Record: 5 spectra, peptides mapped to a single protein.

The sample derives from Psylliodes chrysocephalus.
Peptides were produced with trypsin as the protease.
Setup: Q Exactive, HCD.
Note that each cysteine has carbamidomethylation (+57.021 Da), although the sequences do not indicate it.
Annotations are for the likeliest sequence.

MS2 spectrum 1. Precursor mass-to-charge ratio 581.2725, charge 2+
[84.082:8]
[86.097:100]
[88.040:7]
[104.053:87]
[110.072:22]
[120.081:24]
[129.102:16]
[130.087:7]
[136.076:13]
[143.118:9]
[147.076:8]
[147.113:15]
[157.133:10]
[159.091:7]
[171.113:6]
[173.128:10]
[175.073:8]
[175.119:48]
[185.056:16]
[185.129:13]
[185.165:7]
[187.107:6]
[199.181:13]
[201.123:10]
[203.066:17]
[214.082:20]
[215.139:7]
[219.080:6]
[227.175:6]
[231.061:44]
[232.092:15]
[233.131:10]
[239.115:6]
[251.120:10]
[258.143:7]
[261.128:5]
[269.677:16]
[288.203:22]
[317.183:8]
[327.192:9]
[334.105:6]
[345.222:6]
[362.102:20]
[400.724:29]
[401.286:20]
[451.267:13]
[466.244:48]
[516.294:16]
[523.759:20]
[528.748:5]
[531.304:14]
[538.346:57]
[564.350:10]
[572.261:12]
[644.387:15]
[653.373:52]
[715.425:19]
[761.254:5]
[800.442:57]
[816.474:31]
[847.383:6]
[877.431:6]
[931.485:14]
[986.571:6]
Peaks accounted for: y1 (175.12); y2 (288.20); y3 (401.29); y4 (538.35); y4++ (269.68); y5 (653.37); y5++ (327.19); y6 (800.44); y6++ (400.72); y7 (931.49); y7++ (466.24); y8++ (523.76); b2 (231.06); b3 (362.10); b6 (761.25); a1 (88.04); a2 (203.07); a3 (334.11); parent-H2O++ (572.26); int. LI-CO (199.18); int. LI (227.18); imm L/I (86.10); imm M (104.05); imm H (110.07); imm F (120.08)
Assignment: DDMFDHLIR - 0.99

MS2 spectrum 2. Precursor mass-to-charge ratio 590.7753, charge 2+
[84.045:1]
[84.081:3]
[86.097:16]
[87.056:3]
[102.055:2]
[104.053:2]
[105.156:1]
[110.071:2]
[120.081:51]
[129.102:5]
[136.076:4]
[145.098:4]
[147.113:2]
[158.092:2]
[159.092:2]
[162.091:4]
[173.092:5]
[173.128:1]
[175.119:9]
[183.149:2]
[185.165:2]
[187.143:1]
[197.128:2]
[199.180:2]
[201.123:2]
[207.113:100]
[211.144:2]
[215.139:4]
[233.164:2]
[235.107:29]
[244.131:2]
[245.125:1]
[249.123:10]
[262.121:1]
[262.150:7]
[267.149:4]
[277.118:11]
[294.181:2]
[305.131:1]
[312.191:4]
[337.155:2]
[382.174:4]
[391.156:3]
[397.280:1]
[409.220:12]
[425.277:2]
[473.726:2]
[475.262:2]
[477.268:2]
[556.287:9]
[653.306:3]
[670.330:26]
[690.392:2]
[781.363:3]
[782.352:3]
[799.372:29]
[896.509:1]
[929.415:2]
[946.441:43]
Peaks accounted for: y1 (175.12); y2 (262.15); y3 (409.22); y4 (556.29); y5 (670.33); y6 (799.37); y7 (946.44); y7++ (473.73); b2 (235.11); b3 (382.17); y1-NH3 (158.09); y2-NH3 (245.13); y5-NH3 (653.31); y6-H2O (781.36); y6-NH3 (782.35); y7-NH3 (929.42); a2 (207.11); int. FE-CO (249.12); int. NF (262.12); int. FE (277.12); imm E-H2O (84.05); imm N (87.06); imm E (102.06); imm F (120.08)
Assignment: SFFENFFSR - 0.99

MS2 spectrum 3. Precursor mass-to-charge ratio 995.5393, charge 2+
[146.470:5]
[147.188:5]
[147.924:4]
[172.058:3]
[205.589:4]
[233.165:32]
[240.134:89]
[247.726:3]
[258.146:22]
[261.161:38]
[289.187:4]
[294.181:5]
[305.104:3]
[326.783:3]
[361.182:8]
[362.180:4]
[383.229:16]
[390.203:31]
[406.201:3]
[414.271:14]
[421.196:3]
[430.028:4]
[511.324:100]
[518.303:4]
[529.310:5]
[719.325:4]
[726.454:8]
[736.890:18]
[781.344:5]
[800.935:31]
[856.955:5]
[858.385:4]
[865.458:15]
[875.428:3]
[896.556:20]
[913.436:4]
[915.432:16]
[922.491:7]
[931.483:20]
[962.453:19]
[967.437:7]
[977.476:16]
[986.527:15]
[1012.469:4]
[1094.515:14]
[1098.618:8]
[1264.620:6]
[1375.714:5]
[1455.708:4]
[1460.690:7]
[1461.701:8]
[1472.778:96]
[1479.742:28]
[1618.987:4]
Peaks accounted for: y4 (414.27); y5 (511.32); y7 (726.45); y9 (896.56); y11 (1098.62); y13 (1375.71); y14 (1472.78); y14++ (736.89); y15++ (800.94); y16++ (865.46); b2 (261.16); b3 (390.20); b4 (518.30); b9 (1094.52); b11 (1264.62); b13 (1479.74); b17++ (922.49); y16-NH3++ (856.96); b7-NH3 (875.43); b8-NH3 (962.45); a2 (233.17); parent-H2O++ (986.53); int. EK-H2O (240.13); int. EK (258.15); int. PPV (294.18)
Assignment: FIEKPNYSDGISKPPVAK - 0.99

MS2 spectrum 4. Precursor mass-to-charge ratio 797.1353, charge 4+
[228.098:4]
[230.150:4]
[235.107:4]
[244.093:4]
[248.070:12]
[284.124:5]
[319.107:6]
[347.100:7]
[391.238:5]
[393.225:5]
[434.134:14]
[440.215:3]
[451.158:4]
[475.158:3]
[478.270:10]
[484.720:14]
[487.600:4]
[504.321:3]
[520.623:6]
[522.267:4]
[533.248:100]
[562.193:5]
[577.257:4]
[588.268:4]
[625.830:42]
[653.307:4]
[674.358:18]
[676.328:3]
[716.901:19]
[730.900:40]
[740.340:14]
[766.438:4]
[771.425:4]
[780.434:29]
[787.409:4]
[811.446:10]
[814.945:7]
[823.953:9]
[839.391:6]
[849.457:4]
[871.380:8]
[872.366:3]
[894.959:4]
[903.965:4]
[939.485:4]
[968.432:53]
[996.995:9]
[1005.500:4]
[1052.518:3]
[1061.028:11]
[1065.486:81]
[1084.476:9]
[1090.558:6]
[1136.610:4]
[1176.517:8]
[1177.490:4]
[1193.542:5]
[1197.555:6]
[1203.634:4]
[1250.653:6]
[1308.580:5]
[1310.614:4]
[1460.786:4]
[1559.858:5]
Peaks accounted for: y3 (393.23); y4 (522.27); y5 (653.31); y6 (740.34); y7 (871.38); y8 (968.43); y8++ (484.72); y9 (1065.49); y9++ (533.25); y10 (1193.54); y11 (1308.58); b2 (235.11); b7 (811.45); b10 (1136.61); b11 (1250.65); b11++ (625.83); b12++ (674.36); b13 (1460.79); b13++ (730.90); b13+++ (487.60); b14 (1559.86); b14++ (780.43); b14+++ (520.62); b15++ (823.95); b16++ (903.97); b17++ (939.49); b18++ (997.00); b19++ (1061.03); y10-NH3 (1176.52); y10-H2O++ (588.27); b14-H2O++ (771.43); b15-H2O++ (814.95); b16-H2O++ (894.96); b19-NH3++ (1052.52); int. TK (230.15); int. DQ (244.09); int. SC (248.07); int. SCA (319.11); int. CAD (347.10); int. SCAD (434.13); int. PIDN (440.22); int. CADQ (475.16)
Assignment: YATKPIHPIDNPIVSCADQPPMSMEAFR - 0.99

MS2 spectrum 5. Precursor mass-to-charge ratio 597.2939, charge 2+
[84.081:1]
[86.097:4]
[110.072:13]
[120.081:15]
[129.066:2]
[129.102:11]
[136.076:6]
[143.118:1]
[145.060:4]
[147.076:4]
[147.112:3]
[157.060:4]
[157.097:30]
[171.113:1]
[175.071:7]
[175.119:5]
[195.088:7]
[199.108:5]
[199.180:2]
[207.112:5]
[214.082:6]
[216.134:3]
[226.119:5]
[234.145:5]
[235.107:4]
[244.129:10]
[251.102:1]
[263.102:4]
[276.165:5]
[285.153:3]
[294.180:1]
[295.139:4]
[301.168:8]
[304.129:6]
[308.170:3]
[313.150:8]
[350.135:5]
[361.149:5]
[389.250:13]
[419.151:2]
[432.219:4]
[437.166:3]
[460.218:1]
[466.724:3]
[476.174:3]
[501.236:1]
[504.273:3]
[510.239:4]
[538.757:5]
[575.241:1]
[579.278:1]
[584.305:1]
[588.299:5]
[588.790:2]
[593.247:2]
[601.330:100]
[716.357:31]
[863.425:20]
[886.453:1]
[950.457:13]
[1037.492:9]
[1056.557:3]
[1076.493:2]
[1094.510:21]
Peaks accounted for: y1 (175.12); y2 (276.17); y3 (389.25); y4 (504.27); y5 (601.33); y5++ (301.17); y6 (716.36); y7 (863.43); y7++ (432.22); y8 (950.46); y9 (1037.49); y10 (1094.51); b2 (157.10); b3 (244.13); y5-NH3 (584.31); y8-H2O++ (466.72); y9-H2O++ (510.24); y10-H2O (1076.49); y10-H2O++ (538.76); b3-H2O (226.12); b4-H2O (313.15); b5-H2O (460.22); b6-H2O (575.24); a2 (129.10); a3 (216.13); int. GS (145.06); int. SS-CO (147.08); int. SS-H2O (157.06); int. SS (175.07); int. SF-CO (207.11); int. SF (235.11); int. FD (263.10); int. SFD (350.14); int. SSFD (437.17); imm L/I (86.10); imm F (120.08)
Assignment: VGSSFDPDLTR - 0.99

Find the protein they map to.
Peroxidase (PSYICH_LOCUS11006, A0A9P0GCZ4).

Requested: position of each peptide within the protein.
FIEKPNYSDGISKPPVAK (65-82), DDMFDHLIR (397-405), VGSSFDPDLTR (415-425), YATKPIHPIDNPIVSCADQPPMSMEAFR (573-600), SFFENFFSR (610-618).

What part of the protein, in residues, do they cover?
75 of 622 amino acid residues (12%).